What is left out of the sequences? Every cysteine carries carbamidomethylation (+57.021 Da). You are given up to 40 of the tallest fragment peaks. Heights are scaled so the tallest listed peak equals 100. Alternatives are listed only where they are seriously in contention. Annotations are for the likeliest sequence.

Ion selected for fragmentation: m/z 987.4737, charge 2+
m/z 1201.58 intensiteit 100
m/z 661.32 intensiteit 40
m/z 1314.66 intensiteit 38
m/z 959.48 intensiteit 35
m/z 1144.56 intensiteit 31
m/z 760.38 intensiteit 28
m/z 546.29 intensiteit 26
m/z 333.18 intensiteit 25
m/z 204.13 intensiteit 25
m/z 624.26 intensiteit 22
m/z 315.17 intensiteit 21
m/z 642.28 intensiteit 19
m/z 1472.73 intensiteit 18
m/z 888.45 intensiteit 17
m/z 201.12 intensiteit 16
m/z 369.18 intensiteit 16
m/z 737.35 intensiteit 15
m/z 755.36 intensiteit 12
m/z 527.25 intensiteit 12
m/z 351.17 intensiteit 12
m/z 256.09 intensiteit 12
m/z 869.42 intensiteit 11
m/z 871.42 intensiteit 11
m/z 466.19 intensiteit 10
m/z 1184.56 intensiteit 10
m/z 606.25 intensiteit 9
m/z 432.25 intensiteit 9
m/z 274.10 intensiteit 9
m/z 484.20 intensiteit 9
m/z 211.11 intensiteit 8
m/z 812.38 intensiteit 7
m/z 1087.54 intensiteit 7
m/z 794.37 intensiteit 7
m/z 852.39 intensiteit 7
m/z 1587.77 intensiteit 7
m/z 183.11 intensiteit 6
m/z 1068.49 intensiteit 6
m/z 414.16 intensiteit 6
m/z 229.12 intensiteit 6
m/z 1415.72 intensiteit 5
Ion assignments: 204.13 is y2+, 333.18 is y3+, 432.25 is y4+, 546.29 is y5+, 661.32 is y6+, 760.38 is y7+, 888.45 is y8+, 959.48 is y9+, 1087.54 is y10+, 1144.56 is y11+, 1201.58 is y12+, 1314.66 is y13+, 1415.72 is y14+, 1472.73 is y15+, 1587.77 is y16+, 229.12 is b2+, 315.17 is y3-H2O+, 871.42 is y8-NH3+, 1184.56 is y12-NH3+, 211.11 is b2-H2O+, 369.18 is b4-H2O+, 484.20 is b5-H2O+, 642.28 is b7-H2O+, 755.36 is b8-H2O+, 812.38 is b9-H2O+, 1068.49 is b12-H2O+, 201.12 is a2+, 256.09 is internal GTD-H2O, 274.10 is internal GTD
Putative peptide: EVGTDGTLGGQAQVDNVEGK (99%)
PTMs: none
Elemental formula: C80H132N24O34
Calculated monoisotopic mass: 1972.9338 Da
Error: -0.5 ppm
Cleavages seen: 16 of 19
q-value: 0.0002
Protein match: histidine kinase (SMACR_00616, A0A8S8ZHC5)
Position in protein: 517-536
Species: Sordaria macrospora
Order taken from the database: E1-V2, G3-T4, G19-K20

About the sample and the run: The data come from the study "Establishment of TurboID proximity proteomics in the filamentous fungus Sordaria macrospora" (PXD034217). Species of origin: Sordaria macrospora. Protein digestion was performed with trypsin. Measured on Q Exactive HF. Charge deconvolution was applied to those fragments whose charge was readable.